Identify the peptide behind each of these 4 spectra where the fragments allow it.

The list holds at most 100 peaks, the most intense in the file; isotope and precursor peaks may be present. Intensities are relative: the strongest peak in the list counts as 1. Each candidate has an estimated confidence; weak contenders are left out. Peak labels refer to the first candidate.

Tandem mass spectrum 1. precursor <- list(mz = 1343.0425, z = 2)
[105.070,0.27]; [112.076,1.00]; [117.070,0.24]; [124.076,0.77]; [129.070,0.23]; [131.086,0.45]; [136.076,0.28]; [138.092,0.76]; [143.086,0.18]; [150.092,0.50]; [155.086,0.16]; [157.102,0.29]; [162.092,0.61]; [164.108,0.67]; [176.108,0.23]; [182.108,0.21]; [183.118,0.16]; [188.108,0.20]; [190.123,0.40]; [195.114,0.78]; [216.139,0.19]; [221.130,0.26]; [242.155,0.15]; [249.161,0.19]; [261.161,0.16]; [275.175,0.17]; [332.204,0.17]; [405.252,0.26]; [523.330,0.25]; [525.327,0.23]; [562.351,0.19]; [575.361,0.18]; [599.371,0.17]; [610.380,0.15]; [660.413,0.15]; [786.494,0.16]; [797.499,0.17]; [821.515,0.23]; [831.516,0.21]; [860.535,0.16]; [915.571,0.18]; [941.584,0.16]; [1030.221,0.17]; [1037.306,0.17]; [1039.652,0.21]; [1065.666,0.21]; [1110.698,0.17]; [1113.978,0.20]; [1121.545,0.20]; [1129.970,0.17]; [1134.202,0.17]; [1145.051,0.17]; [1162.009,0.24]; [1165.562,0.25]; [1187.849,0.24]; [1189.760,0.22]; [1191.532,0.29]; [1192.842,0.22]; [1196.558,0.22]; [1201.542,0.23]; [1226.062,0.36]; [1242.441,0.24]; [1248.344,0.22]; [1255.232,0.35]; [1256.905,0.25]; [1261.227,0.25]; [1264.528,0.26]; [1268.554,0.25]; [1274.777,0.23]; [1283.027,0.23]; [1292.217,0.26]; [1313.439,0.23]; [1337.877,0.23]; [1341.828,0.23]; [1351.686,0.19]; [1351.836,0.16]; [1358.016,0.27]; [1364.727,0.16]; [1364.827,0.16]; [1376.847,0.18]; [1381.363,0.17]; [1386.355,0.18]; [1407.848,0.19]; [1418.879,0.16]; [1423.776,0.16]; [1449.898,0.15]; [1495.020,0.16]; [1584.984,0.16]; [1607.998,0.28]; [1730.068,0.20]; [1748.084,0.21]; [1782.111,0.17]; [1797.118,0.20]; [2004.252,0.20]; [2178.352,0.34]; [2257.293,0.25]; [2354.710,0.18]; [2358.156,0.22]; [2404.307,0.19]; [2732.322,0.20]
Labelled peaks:
1242.44 → y10
1165.56 → b9
136.08 → Y immonium
Proposed peptide: [TMT6plex]-QQS[Phospho]VPAASSYDS[Phospho]PM[Oxidation]PPSMEDR - outside chance, 25%; else [TMT6plex]-QQS[Phospho]VPAASSYDS[Phospho]PMPPSM[Oxidation]EDR - outside chance, 15%; else [TMT6plex]-QQS[Phospho]VPAASSYDSPM[Oxidation]PPS[Phospho]MEDR - outside chance, 5%
Observed mass: 2684.070 Da

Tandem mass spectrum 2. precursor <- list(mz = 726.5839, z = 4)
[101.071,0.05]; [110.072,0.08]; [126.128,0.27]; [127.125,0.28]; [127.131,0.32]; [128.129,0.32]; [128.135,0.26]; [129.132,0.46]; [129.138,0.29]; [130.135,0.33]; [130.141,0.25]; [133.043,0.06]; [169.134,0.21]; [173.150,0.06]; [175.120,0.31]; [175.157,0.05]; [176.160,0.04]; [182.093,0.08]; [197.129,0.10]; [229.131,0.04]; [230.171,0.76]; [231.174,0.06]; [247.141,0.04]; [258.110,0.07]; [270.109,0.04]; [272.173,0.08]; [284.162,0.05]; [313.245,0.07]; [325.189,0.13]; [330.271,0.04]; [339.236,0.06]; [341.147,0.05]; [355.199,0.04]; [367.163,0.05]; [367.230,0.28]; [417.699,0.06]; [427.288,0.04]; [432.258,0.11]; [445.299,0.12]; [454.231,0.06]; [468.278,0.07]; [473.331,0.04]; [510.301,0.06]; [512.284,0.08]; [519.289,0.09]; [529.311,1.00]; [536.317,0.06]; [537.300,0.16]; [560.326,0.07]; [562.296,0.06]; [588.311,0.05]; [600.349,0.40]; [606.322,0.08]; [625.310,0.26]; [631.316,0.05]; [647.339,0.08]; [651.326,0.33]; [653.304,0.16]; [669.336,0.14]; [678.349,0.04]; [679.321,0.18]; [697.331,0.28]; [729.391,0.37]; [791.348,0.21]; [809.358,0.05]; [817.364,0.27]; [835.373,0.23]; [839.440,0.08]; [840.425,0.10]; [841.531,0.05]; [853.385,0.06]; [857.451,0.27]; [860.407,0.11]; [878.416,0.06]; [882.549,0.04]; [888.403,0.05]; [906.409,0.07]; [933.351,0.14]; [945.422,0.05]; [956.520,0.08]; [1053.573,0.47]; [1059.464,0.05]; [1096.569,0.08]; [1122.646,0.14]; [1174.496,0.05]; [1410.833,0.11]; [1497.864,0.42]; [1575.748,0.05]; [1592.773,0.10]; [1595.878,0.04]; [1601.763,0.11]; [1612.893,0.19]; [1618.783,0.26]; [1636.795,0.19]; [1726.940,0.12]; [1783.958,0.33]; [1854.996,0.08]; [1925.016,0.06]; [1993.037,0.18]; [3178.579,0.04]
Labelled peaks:
175.12 → y1 +R
432.26 → y4 +SVA
529.31 → y5 +P
600.35 → y6 +A
729.39 → y7 +E
857.45 → y8 +Q
956.52 → y9 +V
1053.57 → y10 +P
1410.83 → y11 +K[TMT6plex]
1497.86 → y12 +S
1612.89 → y13 +D
1726.94 → y14 +N
1783.96 → y15 +G
1855.00 → y16 +A
367.23 → b1 +[TMT6plex]-H
468.28 → b2 +T
229.13 → y2-NH3
512.28 → y5-NH3
839.44 → y8-H2O
840.43 → y8-NH3
1595.88 → y13-NH3
537.30 → b3-H2O
697.33 → b4-H2O
339.24 → a1
169.13 → internal PV-CO
197.13 → internal PV
258.11 → internal QE
284.16 → internal PSV
325.19 → internal PVQ
355.20 → internal APSV
427.29 → internal SK[TMT6plex]-H2O
445.30 → internal SK[TMT6plex]
454.23 → internal PVQE
560.33 → internal DSK[TMT6plex]
101.07 → Q immonium
110.07 → H immonium
133.04 → C(cam) immonium
230.17 → intact tag
126.13 → reporter
127.13 → reporter
127.13 → reporter
128.13 → reporter
128.14 → reporter
129.13 → reporter
129.14 → reporter
130.14 → reporter
130.14 → reporter
231.17 → intact tag+i
Proposed peptide: [TMT6plex]-HTSC[Carbamidomethyl]S[Phospho]S[Phospho]AGNDSK[TMT6plex]PVQEAPSVAR - outside chance, 35%; else [TMT6plex]-HTS[Phospho]C[Carbamidomethyl]S[Phospho]SAGNDSK[TMT6plex]PVQEAPSVAR - outside chance, 30%; else [TMT6plex]-HTS[Phospho]C[Carbamidomethyl]SS[Phospho]AGNDSK[TMT6plex]PVQEAPSVAR - outside chance, 30%
Protein match: Stromal interaction molecule 2 (STIM2, Q9P246) | Observed mass: 2902.306 Da

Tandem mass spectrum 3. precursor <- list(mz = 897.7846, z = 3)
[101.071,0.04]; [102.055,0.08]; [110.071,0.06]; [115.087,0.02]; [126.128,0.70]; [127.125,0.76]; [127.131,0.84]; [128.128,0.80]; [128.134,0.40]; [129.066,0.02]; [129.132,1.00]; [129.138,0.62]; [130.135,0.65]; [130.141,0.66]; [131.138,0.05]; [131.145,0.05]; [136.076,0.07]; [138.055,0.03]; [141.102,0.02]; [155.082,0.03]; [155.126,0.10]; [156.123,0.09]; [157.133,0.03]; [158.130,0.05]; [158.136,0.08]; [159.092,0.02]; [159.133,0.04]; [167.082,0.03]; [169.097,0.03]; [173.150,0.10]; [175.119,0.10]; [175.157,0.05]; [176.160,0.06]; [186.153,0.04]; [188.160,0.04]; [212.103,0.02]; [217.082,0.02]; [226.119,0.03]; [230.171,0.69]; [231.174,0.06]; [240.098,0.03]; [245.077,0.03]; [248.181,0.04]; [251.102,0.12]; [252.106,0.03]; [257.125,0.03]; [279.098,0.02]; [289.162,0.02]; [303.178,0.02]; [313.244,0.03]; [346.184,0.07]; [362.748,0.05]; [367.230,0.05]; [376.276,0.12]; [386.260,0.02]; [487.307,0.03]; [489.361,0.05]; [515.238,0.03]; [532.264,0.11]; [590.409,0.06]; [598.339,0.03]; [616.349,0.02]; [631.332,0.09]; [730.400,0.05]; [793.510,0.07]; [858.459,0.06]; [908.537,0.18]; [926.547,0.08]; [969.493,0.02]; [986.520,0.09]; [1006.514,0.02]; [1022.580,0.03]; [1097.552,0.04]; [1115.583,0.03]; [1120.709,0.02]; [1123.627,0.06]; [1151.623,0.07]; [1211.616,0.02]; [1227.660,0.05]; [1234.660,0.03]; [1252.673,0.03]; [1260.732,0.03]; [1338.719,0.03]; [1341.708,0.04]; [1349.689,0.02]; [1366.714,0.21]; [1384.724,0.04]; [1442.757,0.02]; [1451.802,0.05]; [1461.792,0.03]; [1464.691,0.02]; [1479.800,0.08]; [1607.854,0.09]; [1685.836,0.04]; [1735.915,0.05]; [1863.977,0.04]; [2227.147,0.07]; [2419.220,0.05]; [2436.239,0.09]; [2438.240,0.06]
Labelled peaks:
175.12 → y1 +R
289.16 → y2 +N
346.18 → y3 +G
532.26 → y4 +W
631.33 → y5 +V
730.40 → y6 +V
858.46 → y7 +Q
986.52 → y8 +Q
1227.66 → y10 +LQ
1341.71 → y11 +N
1442.76 → y12 +T
1685.84 → y14 +NE
367.23 → b1 +[TMT6plex]-H
362.75 → b2(2+) +K[TMT6plex]
1006.51 → b4 +S[Phospho]D
1464.69 → b8
515.24 → y4-NH3
969.49 → y8-NH3
1097.55 → y9-NH3
2227.15 → y17-H3PO4
793.51 → b3-H3PO4
908.54 → b4-H3PO4
1022.58 → b5-H3PO4
1151.62 → b6-H3PO4
1252.67 → b7-H3PO4
1366.71 → b8-H3PO4
1479.80 → b9-H3PO4
1607.85 → b10-H3PO4
1735.92 → b11-H3PO4
1863.98 → b12-H3PO4
101.07 → Q immonium
102.06 → E immonium
110.07 → H immonium
159.09 → W immonium
230.17 → intact tag
126.13 → reporter
127.13 → reporter
127.13 → reporter
128.13 → reporter
128.13 → reporter
129.13 → reporter
129.14 → reporter
130.14 → reporter
130.14 → reporter
131.14 → reporter
131.15 → reporter
231.17 → intact tag+i
Proposed peptide: [TMT6plex]-HK[TMT6plex]S[Phospho]DNETNLQQQVVWGNR - secure, 98%
Monoisotopic mass: 2690.3332 Da | Backbone bonds with an ion: 14 of 17 | Protein match: C-myc promoter-binding protein (DENND4A, Q7Z401) | Observed mass: 2690.332 Da

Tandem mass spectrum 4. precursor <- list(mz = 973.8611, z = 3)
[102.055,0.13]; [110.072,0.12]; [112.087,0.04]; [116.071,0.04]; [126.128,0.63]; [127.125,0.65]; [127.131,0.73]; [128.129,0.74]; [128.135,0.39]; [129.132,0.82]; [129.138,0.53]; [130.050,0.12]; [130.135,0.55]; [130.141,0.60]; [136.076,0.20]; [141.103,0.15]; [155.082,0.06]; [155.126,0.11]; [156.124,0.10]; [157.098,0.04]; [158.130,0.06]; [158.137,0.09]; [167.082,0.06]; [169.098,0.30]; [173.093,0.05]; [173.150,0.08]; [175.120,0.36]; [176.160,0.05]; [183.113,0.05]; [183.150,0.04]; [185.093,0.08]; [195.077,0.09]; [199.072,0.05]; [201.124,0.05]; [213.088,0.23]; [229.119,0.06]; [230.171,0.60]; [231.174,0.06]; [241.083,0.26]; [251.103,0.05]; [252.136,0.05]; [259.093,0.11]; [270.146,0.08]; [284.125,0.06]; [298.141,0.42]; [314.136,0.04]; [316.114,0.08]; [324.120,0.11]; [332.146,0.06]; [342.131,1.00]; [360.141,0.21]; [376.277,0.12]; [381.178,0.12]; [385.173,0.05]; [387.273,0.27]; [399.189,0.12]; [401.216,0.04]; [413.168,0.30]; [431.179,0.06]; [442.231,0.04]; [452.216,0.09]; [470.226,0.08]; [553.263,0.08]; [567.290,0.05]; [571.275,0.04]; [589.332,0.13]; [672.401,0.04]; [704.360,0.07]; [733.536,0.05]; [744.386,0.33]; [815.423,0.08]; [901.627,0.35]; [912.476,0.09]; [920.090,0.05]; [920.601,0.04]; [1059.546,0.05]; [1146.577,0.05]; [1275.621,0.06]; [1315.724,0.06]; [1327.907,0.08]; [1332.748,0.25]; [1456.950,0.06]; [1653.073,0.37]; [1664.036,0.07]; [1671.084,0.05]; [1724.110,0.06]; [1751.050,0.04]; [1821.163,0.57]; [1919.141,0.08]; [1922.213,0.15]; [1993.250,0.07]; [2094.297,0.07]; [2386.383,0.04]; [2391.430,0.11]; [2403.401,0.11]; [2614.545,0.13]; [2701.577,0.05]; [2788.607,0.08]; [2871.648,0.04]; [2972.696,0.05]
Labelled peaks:
376.28 → y1 +K[TMT6plex]
733.54 → y2 +K[TMT6plex]
901.63 → y4 +PA
1751.05 → y9
1919.14 → y11 +PA
259.09 → b2 +[Acetyl]-SE
360.14 → b3 +T
431.18 → b4 +A
1327.91 → y6-H3PO4
1456.95 → y7-H3PO4
1653.07 → y9-H3PO4
1724.11 → y10-H3PO4
1821.16 → y11-H3PO4
1922.21 → y12-H3PO4
1993.25 → y13-H3PO4
2094.30 → y14-H3PO4
2391.43 → y17-H3PO4
241.08 → b2-H2O
342.13 → b3-H2O
413.17 → b4-H2O
102.06 → a1
332.15 → a3
252.14 → internal TAP-H2O
270.15 → internal TAP
298.14 → internal PAE
399.19 → internal ETAP
470.23 → internal PAETA
571.28 → internal PAETAT
230.17 → intact tag
126.13 → reporter
127.13 → reporter
127.13 → reporter
128.13 → reporter
128.14 → reporter
129.13 → reporter
129.14 → reporter
130.14 → reporter
130.14 → reporter
231.17 → intact tag+i
Proposed peptide: [Acetyl]-SETAPAETATPAPVEK[TMT6plex]S[Phospho]PAK[TMT6plex]K[TMT6plex] - secure, 98%
Monoisotopic mass: 2918.5611 Da | Backbone bonds with an ion: 8 of 20 | Protein match: Histone H1.5 (H1-5, P16401) | Observed mass: 2918.561 Da

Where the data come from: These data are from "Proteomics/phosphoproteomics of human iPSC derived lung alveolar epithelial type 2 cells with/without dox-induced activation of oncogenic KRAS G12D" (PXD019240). Sample source (organism): Homo sapiens. Peptides were produced with trypsin as the protease. The measurements were made on Q Exactive HF-X. These are deconvoluted peaks, so an ion of higher charge, the precursor included, can appear at its 1+ m/z.